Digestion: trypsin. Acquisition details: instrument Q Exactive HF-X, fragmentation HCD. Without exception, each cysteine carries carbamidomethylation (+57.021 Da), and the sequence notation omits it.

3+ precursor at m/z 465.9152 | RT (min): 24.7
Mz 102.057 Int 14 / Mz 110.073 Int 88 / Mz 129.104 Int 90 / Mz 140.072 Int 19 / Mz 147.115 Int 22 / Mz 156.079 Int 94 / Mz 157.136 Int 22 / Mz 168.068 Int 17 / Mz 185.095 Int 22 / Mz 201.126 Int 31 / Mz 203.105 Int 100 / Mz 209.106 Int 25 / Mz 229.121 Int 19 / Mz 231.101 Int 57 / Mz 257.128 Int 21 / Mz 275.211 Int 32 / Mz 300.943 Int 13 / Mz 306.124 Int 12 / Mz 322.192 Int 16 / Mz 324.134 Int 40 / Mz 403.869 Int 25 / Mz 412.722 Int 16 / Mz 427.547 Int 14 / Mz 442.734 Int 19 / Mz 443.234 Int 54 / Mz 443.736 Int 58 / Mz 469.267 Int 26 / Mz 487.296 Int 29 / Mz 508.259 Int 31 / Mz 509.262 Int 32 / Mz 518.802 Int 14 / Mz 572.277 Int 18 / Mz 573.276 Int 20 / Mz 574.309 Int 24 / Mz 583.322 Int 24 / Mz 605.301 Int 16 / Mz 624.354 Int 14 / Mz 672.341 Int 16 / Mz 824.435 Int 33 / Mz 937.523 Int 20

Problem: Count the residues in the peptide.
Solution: It has 12 residues.

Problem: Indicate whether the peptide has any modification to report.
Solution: Negative.

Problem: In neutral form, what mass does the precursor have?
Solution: From (m/z − 1.00728) × 3 we get 1394.724 Da.

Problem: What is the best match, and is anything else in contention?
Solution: TEEVIAEHPDKK
Confidence in the match: confident, 99%

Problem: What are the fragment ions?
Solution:
- imm(E), 102.057
- imm(H), 110.073
- y1-H2O, 129.104
- y1, 147.115
- a2, 203.105
- b2, 231.101
- y2, 275.211
- y7(2+), 412.722
- y8(2+), 469.267
- y4, 487.296
- y9(2+), 518.802
- y10(2+), 583.322
- y5, 624.354
- y7, 824.435
- y8, 937.523